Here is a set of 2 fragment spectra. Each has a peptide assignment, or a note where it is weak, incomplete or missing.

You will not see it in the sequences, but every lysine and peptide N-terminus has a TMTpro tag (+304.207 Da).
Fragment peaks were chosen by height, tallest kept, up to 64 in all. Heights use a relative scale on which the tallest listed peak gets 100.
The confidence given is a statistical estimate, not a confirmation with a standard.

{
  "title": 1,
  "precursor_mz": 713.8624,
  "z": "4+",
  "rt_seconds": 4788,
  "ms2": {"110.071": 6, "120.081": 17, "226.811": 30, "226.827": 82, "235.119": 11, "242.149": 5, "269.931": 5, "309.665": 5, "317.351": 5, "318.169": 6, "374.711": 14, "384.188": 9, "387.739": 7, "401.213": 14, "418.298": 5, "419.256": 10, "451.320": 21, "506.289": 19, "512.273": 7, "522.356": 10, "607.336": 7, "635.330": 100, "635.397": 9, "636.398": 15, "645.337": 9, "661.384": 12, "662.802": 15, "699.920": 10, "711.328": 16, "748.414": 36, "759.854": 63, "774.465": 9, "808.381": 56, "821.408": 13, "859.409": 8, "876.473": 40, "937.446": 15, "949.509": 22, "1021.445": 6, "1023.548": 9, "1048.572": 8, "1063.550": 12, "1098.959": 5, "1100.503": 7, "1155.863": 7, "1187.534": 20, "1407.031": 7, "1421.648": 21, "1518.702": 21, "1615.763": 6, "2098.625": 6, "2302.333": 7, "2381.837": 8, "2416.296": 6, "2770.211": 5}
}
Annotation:
401.213	y3 +PER
645.337	y5 +MI
937.446	y7 +YE
1100.503	y8 +Y
1187.534	y9 +S
662.802	y10++ +H
1421.648	y11 +P
711.328	y11++
1518.702	y12 +P
759.854	y12++
1615.763	y13 +P
808.381	y13++
419.256	b1 +N
506.289	b2 +S
635.330	b3 +E
748.414	b4 +I
876.473	b5 +Q
1023.548	b6 +F
384.188	y3-NH3
607.336	a3
235.119	int PH
242.149	int IQ
110.071	H immonium
120.081	F immonium
Assignment: NSEIQFLTPPPHSYYEMIPER (moderate) or NSEIQFLTPPPHSYYEMLPER (very low)

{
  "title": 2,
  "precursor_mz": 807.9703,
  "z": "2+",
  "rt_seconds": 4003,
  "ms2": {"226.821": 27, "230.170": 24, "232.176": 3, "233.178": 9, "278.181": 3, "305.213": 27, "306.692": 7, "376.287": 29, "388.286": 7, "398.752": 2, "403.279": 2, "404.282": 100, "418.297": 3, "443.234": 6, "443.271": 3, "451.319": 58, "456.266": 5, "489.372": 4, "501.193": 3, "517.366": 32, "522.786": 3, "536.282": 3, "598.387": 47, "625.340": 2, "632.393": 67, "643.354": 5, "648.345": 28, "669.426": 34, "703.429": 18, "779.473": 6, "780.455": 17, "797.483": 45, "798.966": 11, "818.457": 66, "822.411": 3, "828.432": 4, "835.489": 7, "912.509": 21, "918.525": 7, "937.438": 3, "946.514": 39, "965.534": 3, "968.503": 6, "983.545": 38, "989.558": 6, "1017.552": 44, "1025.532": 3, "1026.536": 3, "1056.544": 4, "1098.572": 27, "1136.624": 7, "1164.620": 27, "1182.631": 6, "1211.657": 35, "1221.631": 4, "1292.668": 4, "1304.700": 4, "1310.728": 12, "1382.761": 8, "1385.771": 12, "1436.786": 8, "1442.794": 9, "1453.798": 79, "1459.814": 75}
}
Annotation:
451.319	y1 +K
598.387	y2 +F
669.426	y3 +A
797.483	y4 +Q
912.509	y5 +D
983.545	y6 +A
1098.572	y7 +D
1211.657	y8 +I
404.282	b1 +V
517.366	b2 +I
632.393	b3 +D
703.429	b4 +A
818.457	b5 +D
946.514	b6 +Q
1017.552	b7 +A
1164.620	b8 +F
779.473	y4-H2O
780.455	y4-NH3
965.534	y6-H2O
376.287	a1
489.372	a2
918.525	a6
989.558	a7
1136.624	a8
798.966	precursor-H2O++
305.213	tag ion
Assignment: VIDADQAFK (very high)

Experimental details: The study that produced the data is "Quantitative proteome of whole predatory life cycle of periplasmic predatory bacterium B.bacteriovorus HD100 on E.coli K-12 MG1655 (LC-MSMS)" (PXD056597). The biological material was derived from Bdellovibrio bacteriovorus HD100. Experimental condition: strain: HD100 and K-12 MG1655; material: cell pellet; genotype: wild type; medium: Ca/HEPES buffer. Digestion of the proteins employed trypsin. Instrument for these spectra: Orbitrap Fusion Lumos.